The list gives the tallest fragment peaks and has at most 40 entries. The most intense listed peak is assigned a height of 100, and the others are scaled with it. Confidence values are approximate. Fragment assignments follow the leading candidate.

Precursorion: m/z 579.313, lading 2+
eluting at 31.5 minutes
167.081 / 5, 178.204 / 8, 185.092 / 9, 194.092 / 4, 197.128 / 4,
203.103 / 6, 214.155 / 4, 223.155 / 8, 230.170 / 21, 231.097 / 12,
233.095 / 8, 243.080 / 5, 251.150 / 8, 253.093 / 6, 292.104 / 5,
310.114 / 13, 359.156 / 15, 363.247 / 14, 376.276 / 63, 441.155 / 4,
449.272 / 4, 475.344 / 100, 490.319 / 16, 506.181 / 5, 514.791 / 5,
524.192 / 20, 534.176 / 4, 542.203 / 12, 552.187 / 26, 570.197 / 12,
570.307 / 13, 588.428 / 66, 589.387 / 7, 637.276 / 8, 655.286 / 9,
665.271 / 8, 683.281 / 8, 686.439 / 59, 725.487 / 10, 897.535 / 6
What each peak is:
223.155: internal HL-CO
230.170: intact tag
233.095: a2+
243.080: b2-H2O+
251.150: internal HL
253.093: internal DH
310.114: internal GDH
363.247: y4++
376.276: y1+
441.155: internal MGDH
449.272: y6++
475.344: y2+
514.791: y7++
542.203: a5+
552.187: b5-H2O+
570.197: b5+
570.307: parent-H2O++
588.428: y3+
655.286: a6+
665.271: b6-H2O+
683.281: b6+
725.487: y4+
897.535: y6+
Ranking:
1. EMGDHLVK[TMT6plex] | 99%
Modifications: a TMT 6/10/11-plex tag on K8; Elemental formula: C47[13C]4H85N12[15N]O15S; Protein: 4-hydroxyphenylpyruvate dioxygenase (Hpd, P49429); Position in protein: 81-88; Protein's organism: Mus musculus; Precursor neutral mass: 1156.611 Da

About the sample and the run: The sample under study is from Mus musculus. Sample conditions: run type: fraction series; material: liver; genotype: Hlcs floxed; time: 24 h fasted; tmt mix: eGFP-injected control and iCre-injected Hlcs liver knockout; fraction: 9. Protease used: trypsin. Instrument: Orbitrap Fusion Lumos, HCD.